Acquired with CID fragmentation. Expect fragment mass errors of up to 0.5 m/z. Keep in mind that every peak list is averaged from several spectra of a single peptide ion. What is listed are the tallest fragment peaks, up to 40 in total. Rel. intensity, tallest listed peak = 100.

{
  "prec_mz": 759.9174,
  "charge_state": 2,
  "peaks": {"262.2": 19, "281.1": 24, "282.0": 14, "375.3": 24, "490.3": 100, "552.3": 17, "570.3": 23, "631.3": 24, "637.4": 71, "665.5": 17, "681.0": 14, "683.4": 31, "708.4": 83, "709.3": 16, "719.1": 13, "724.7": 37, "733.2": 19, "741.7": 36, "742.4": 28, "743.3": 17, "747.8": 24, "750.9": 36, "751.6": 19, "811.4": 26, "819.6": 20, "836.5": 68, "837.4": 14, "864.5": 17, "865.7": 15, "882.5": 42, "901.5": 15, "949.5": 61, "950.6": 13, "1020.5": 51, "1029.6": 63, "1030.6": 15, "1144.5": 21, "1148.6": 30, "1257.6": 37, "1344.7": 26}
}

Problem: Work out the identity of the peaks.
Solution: 262.2: y(2) +SR; 375.3: y(3) +L; 490.3: y(4) +D; 637.4: y(5) +F; 708.4: y(6) +A; 836.5: y(7) +Q; 949.5: y(8) +L; 1020.5: y(9) +A; 1148.6: y(10) +Q; 631.3: y(11)^2+ +L; 681.0: y(12)^2+ +V; 570.3: b(6); 683.4: b(7) +L; 811.4: b(8) +Q; 882.5: b(9) +A; 1029.6: b(10) +F; 1144.5: b(11) +D; 1257.6: b(12) +L; 1344.7: b(13) +S; 552.3: b(6)-H2O; 864.5: b(9)-H2O; 750.9: precursor-H2O^2+; 709.3: y(6) isotope; 837.4: y(7) isotope; 950.6: y(8) isotope; 1030.6: b(10) isotope

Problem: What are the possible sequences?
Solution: SAVLQALQAFDLSR
Posterior probability: 0.99
Other candidates: none

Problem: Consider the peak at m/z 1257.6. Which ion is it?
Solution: m/z 1257.6 corresponds to b(12), i.e. the first 12 residues (SAVLQALQAFDL), charge 1+.

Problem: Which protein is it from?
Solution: eIF-2-alpha kinase activator gcn1 (gcn1, Q10105), residues 1084 to 1097.

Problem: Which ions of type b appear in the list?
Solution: b6, b7, b8, b9, b10, b11, b12 and b13.